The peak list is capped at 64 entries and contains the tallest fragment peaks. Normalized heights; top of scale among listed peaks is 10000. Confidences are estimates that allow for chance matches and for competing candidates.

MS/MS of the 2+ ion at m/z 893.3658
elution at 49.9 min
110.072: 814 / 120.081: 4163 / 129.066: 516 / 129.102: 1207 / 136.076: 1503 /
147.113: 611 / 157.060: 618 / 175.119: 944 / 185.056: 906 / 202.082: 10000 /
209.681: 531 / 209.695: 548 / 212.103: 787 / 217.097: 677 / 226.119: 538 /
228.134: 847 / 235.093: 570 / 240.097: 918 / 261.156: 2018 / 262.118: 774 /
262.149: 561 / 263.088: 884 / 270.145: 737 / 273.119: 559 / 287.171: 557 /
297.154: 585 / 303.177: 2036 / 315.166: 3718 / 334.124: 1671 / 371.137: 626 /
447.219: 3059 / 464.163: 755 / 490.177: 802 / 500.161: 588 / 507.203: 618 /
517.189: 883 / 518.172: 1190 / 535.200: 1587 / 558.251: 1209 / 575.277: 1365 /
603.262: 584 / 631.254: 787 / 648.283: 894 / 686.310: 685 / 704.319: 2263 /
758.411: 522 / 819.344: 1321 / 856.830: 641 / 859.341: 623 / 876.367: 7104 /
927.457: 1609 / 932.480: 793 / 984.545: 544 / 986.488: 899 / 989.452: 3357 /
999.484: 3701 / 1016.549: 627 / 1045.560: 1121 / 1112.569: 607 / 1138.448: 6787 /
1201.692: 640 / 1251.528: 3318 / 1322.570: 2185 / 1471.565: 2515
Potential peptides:
#1 SNLC(mmts)ALC(mmts)IGDEQGENK (confidence 99%)
Calculated monoisotopic mass: 1784.7202 Da | Matched intensity: 68% | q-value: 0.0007 | Organism: Homo sapiens | Measured neutral mass: 1784.717 Da
Annotation: 129.102 = y1-H2O; 147.113 = y1; 185.056 = b2-NH3; 202.082 = b2; 228.134 = internal-NL; 235.093 = internal-LC(mmts)-CO; 261.156 = y2; 263.088 = internal-LC(mmts); 287.171 = a3; 297.154 = b3-H2O; 315.166 = b3; 334.124 = internal-LC(mmts)A; 447.219 = y4; 464.163 = b4; 507.203 = a5; 517.189 = b5-H2O; 518.172 = b5-NH3; 535.200 = b5; 558.251 = y5-NH3; 575.277 = y5; 631.254 = b6-NH3; 648.283 = b6; 686.310 = y6-H2O; 704.319 = y6; 819.344 = y7; 859.341 = y8-NH3; 876.367 = y8; 989.452 = y9; 1138.448 = y10; 1251.528 = y11; 1322.570 = y12; 1471.565 = y13

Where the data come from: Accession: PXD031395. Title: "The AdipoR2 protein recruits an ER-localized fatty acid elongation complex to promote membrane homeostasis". Species in the dataset: Caenorhabditis elegans and Homo sapiens. Digestion was done with trypsin. Tandem mass spectra were obtained by HCD.